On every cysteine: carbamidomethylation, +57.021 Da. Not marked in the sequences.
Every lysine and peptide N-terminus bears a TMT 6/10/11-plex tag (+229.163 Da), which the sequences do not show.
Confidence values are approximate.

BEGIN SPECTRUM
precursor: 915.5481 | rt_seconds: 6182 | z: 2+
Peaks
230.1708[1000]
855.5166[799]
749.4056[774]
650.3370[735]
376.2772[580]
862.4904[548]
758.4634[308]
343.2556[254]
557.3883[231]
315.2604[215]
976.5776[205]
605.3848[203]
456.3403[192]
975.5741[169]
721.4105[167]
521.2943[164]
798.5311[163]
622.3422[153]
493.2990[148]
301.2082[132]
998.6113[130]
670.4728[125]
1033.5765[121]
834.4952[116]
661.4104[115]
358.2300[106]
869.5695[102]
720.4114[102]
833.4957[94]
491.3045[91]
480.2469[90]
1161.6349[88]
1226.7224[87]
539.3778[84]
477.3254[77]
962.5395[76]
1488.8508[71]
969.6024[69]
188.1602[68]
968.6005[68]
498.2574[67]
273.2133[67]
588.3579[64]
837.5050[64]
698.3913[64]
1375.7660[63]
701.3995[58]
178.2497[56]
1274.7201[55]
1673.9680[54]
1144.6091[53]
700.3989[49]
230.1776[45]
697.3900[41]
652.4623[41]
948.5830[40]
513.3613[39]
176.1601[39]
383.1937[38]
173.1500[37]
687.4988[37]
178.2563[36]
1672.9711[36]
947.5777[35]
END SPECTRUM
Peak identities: 376.2772 y1 +K, 491.3045 y2 +D, 661.4104 y4 +GL, 758.4634 y5 +P, 855.5166 y6 +P, 968.6005 y7 +I, 301.2082 b1 +A, 358.2300 b2 +G, 521.2943 b3 +Y, 650.3370 b4 +E, 749.4056 b5 +V, 862.4904 b6 +I, 975.5741 b7 +I, 837.5050 y6-H2O, 273.2133 a1, 493.2990 a3, 622.3422 a4, 721.4105 a5, 834.4952 a6, 947.5777 a7, 383.1937 internal PGLD, 480.2469 internal PPGLD, 230.1708 whole tag, 948.5830 a7 M+1, 969.6024 y7 M+1, 976.5776 b7 M+1
Rank 1: AGYEVIIPPGLDK
Reliability: confident, 99%
Not ruled out: n/a
Calculated mass: 1829.0704 Da; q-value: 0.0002; Protein: D-lactate dehydrogenase (cytochrome) (Dhaf_3228, B8G1J4); Organism: Desulfitobacterium hafniense; Order not fixed by the main ion series: G10-L11
Apparently also in the isolation window: ILTLQAELDQTK [z=2] - 456.3403 b2, 477.3254 y2, 557.3883 b3, 605.3848 y3, 670.4728 b4, 720.4114 y4, 798.5311 b5, 833.4957 y5, 869.5695 b6, 962.5395 y6, 998.6113 b7, 1033.5765 y7, 1161.6349 y8, 1226.7224 b9, 1274.7201 y9, 1375.7660 y10, 1488.8508 y11

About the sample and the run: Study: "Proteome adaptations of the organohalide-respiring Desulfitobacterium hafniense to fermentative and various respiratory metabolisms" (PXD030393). Taxonomy: Desulfitobacterium hafniense DCB-2. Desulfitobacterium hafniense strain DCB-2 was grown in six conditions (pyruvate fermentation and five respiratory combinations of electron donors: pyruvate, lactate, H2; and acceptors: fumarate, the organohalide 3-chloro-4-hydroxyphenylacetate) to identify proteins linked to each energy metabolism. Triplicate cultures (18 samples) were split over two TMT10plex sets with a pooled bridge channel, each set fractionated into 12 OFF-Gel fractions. Proteins were cut into peptides with trypsin. Acquisition details: instrument Orbitrap Fusion Lumos, fragmentation HCD.